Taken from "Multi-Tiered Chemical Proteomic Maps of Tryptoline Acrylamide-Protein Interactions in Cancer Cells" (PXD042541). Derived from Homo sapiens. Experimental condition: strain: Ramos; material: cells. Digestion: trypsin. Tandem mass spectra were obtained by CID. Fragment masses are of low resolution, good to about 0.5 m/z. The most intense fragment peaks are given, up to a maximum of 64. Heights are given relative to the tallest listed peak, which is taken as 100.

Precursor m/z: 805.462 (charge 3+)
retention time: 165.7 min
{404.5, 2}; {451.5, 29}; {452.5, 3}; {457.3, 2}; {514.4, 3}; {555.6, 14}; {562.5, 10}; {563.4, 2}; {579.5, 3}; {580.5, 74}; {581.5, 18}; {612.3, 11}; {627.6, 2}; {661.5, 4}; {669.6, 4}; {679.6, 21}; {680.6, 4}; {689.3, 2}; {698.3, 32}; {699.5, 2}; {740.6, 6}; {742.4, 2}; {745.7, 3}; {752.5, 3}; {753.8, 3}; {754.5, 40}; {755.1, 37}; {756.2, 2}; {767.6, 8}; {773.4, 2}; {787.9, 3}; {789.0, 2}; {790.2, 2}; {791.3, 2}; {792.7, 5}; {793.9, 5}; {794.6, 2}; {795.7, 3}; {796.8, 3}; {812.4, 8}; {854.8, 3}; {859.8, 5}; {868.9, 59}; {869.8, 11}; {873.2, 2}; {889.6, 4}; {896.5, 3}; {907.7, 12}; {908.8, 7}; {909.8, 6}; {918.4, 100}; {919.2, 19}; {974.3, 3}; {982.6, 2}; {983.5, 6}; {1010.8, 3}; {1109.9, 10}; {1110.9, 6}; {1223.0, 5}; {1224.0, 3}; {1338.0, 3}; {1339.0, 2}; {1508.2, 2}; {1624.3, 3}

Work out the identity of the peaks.
451.5 → y1
580.5 → y2
679.6 → y3
792.7 → y4
907.7 → y5
404.5 → b1
795.7 → b4
1010.8 → b6
1109.9 → b7
555.6 → b7^2+
1223.0 → b8
612.3 → b8^2+
1338.0 → b9
669.6 → b9^2+
698.3 → b10^2+
754.5 → b11^2+
868.9 → b13^2+
918.4 → b14^2+
562.5 → y2-18
661.5 → y3-18
889.6 → y5-18
767.6 → a4
452.5 → y1 isotope
581.5 → y2 isotope
680.6 → y3 isotope
908.8 → y5 isotope
1110.9 → b7 isotope
1224.0 → b8 isotope
1339.0 → b9 isotope

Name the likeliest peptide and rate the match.
[TMTpro]-VYDITNVLDGIDLVEK[TMTpro]
How sure: very high

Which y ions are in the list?
y1, y2, y3, y4 and y5.

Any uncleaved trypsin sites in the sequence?
Zero missed sites.

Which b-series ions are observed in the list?
b1, b4, b6, b7, b8, b9, b10, b11, b13 and b14.

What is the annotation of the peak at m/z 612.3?
m/z 612.3 is b8^2+: the first 8 residues (VYDITNVL), charge 2+.